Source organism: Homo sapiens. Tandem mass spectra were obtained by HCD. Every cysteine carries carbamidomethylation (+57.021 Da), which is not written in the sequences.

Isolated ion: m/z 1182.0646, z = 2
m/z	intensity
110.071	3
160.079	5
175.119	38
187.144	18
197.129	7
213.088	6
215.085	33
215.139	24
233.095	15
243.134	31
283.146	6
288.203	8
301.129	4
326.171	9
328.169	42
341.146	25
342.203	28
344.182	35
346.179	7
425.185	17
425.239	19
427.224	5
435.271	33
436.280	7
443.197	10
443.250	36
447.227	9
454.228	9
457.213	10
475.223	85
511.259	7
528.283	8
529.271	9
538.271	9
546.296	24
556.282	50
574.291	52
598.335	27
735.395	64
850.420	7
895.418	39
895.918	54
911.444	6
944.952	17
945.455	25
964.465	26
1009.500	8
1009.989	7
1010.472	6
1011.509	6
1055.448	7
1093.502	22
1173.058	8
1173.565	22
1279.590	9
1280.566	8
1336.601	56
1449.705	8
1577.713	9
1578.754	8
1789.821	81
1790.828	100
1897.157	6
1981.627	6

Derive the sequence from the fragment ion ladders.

From precursor m/z 1182.0646 and charge 2+, the neutral mass comes to 2362.115 Da.

y series, C-terminal end first, starting from the mass of water plus a proton (19.018):
y1 175.119: +156.101 = R
y2 288.203: +113.084 = L/I
y3 435.271: +147.068 = F
y4 598.335: +163.064 = Y
y5 735.395: +137.060 = H
y6 850.420: +115.025 = D
y7 964.465: +114.045 = N
y8 1093.502: +129.037 = E
y9 1279.590: +186.088 = W
y10 1336.601: +57.011 = G
y ion 1789.821: +453.220 = residues left unassigned
From the end of the y ladder to the whole peptide (MH+): 573.30 = residues left unassigned

Reading the b ions from the N-terminus, with a proton (1.007) as the start:
b2 233.095: +232.088 = a gap (could be M + T, in either order)
b3 346.179: +113.084 = L/I
b4 475.223: +129.044 = E
b5 574.291: +99.068 = V

Result: (232.088 Da)LEV(453.220 Da)GWENDHYFLR, incomplete where a mass is shown. Leu and Ile weigh the same, so both are written L.

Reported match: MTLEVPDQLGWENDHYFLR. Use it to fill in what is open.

Gap 232.088 -> MT (232.088)
Gap 453.220 -> PDQL (453.222)
The whole peptide comes to 2362.105 Da, against 2362.115 measured.

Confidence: 99%
Labelled peaks: 175.12 y1, 288.20 y2, 435.27 y3, 598.34 y4, 735.40 y5, 850.42 y6, 964.47 y7, 1093.50 y8, 1279.59 y9, 1336.60 y10, 1789.82 y14, 895.42 y14 2+, 944.95 y15 2+, 233.10 b2, 346.18 b3, 475.22 b4, 574.29 b5, 215.09 b2-H2O, 328.17 b3-H2O, 457.21 b4-H2O, 556.28 b5-H2O, 1009.50 b9-H2O, 447.23 a4, 546.30 a5, 1173.06 precursor-H2O 2+, 187.14 internal TL-CO, 197.13 internal VP, 213.09 internal PD, 215.14 internal TL, 243.13 internal LE, 301.13 internal HY, 326.17 internal EVP, 341.15 internal PDQ, 342.20 internal LEV, 344.18 internal TLE, 443.25 internal TLEV, 454.23 internal PDQL, 110.07 Imm-H, 895.92 y14 2+ isotope, 945.46 y15 2+ isotope, 1790.83 y14 isotope